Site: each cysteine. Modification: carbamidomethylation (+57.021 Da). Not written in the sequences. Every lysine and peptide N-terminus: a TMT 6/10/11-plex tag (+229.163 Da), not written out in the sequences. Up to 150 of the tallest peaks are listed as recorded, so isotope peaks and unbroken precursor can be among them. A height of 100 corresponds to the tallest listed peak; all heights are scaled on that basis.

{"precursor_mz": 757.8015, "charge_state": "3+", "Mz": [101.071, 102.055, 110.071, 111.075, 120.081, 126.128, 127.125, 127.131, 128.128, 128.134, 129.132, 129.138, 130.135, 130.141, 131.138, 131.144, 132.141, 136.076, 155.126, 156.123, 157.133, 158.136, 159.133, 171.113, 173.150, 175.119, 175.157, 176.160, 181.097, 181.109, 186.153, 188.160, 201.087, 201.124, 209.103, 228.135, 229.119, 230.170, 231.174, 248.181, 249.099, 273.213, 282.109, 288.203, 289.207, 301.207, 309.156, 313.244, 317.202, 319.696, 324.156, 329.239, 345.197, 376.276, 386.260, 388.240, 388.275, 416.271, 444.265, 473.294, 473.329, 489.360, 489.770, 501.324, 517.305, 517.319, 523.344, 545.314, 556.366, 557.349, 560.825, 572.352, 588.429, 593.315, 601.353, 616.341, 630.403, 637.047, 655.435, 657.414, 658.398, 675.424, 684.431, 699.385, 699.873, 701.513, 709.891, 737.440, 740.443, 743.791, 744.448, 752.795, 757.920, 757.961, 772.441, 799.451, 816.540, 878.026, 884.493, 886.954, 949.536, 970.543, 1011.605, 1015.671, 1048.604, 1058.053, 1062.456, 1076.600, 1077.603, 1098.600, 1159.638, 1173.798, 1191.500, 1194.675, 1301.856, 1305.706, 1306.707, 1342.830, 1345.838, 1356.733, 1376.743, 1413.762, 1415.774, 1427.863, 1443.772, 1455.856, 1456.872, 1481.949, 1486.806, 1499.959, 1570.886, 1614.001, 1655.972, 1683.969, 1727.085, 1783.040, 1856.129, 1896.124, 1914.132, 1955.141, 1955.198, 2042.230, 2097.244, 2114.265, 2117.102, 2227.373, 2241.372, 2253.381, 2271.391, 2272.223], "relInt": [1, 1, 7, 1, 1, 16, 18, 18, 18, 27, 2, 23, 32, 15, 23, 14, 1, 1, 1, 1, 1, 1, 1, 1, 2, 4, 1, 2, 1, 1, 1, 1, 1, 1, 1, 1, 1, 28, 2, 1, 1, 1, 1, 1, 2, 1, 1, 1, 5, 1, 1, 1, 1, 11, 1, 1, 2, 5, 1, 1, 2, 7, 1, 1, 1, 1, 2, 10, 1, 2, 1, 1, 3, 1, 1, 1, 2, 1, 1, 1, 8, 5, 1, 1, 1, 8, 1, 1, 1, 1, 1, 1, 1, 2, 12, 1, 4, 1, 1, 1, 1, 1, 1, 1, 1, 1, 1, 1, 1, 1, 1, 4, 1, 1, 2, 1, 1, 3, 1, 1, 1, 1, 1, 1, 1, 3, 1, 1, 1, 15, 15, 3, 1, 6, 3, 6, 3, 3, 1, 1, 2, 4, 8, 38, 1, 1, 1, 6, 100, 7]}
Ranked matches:
- SVELNPTQKDLVLK, confident
Formula: C94[13C]12H182N21[15N]3O29 | Calculated monoisotopic mass: 2270.3818 Da | Precursor mass error: +0.4 ppm | Backbone bonds with an ion: 12 of 13 | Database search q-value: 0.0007 | Neutral mass: 2270.383 Da
Peak assignments:
- 376.276: y1
- 489.360: y2
- 588.429: y3
- 701.513: y4
- 816.540: y5
- 1173.798: y6
- 1301.856: y7
- 1499.959: y9
- 1614.001: y10
- 1727.085: y11
- 1856.129: y12
- 1955.198: y13
- 317.202: b1
- 416.271: b2
- 545.314: b3
- 658.398: b4
- 772.441: b5
- 970.543: b7
- 1098.600: b8
- 1455.856: b9
- 1570.886: b10
- 1683.969: b11
- 1783.040: b12
- 1896.124: b13
- 1481.949: y9-H2O
- 289.207: a1
- 388.275: a2
- 517.319: a3
- 630.403: a4
- 744.448: a5
- 1427.863: a9
- 1655.972: a11
- 2271.391: prec
- 601.353: internal QKD
- 799.451: internal PTQKD
- 101.071: immonium Q
- 102.055: immonium E
- 230.170: whole tag
- 126.128: reporter
- 127.125: reporter
- 127.131: reporter
- 128.128: reporter
- 128.134: reporter
- 129.132: reporter
- 129.138: reporter
- 130.135: reporter
- 130.141: reporter
- 131.138: reporter
- 131.144: reporter
- 132.141: reporter isotope
- 231.174: whole tag isotope
- 1456.872: b9 isotope

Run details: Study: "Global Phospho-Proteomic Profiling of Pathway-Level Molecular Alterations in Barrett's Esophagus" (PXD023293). Organism(s): Homo sapiens. Experimental condition: material: esophageal biopsy; multiplexed: Barrett's esophagus, paired adjacent normal and non-Barrett's control biopsies. The protease here was trypsin. Analysis was carried out on Q Exactive HF-X. Fragments with a clear isotope pattern were recalculated as singly charged ions.